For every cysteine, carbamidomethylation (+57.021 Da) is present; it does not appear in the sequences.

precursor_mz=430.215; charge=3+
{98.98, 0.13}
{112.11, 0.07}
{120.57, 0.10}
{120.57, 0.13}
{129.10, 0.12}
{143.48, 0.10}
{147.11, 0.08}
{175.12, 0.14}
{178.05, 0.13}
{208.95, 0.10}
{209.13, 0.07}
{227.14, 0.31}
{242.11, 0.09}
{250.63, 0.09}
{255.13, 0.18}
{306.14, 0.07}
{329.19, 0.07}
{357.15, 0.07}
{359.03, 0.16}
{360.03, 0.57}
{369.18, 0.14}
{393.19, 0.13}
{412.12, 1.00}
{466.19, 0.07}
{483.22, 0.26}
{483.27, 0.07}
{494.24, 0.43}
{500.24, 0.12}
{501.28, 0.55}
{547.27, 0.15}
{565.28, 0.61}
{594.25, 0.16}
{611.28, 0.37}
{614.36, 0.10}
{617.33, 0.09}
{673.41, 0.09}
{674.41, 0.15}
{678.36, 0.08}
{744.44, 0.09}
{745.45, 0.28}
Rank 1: [+26.0157]-DLNNQLATAM[+15.9949]R - moderate
Neutral mass: 1287.623 Da
Peak labels:
{98.98, 0.13} unassigned
{112.11, 0.07} unassigned
{120.57, 0.10} unassigned
{120.57, 0.13} unassigned
{129.10, 0.12} unassigned
{143.48, 0.10} unassigned
{147.11, 0.08} unassigned
{175.12, 0.14} y1
{178.05, 0.13} unassigned
{208.95, 0.10} unassigned
{209.13, 0.07} unassigned
{227.14, 0.31} a2
{242.11, 0.09} unassigned
{250.63, 0.09} unassigned
{255.13, 0.18} b2
{306.14, 0.07} unassigned
{329.19, 0.07} y3-64
{357.15, 0.07} internal-NNQ
{359.03, 0.16} unassigned
{360.03, 0.57} unassigned
{369.18, 0.14} b3
{393.19, 0.13} y3
{412.12, 1.00} unassigned
{466.19, 0.07} b4-17
{483.22, 0.26} b4
{483.27, 0.07} unassigned
{494.24, 0.43} y4
{500.24, 0.12} unassigned
{501.28, 0.55} y5-64
{547.27, 0.15} y5-18
{565.28, 0.61} y5
{594.25, 0.16} b5-17
{611.28, 0.37} b5
{614.36, 0.10} y6-64
{617.33, 0.09} unassigned
{673.41, 0.09} unassigned
{674.41, 0.15} unassigned
{678.36, 0.08} y6
{744.44, 0.09} unassigned
{745.45, 0.28} unassigned

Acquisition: Sample from Caenorhabditis elegans. Conditions of this sample: treatment: BS3 cross-linking; dose: 0.5 mM BS3; extract: in-gel trypsin digest of cross-linked bands. Proteins were cut into peptides with trypsin. The instrument in this experiment was Orbitrap Ascend.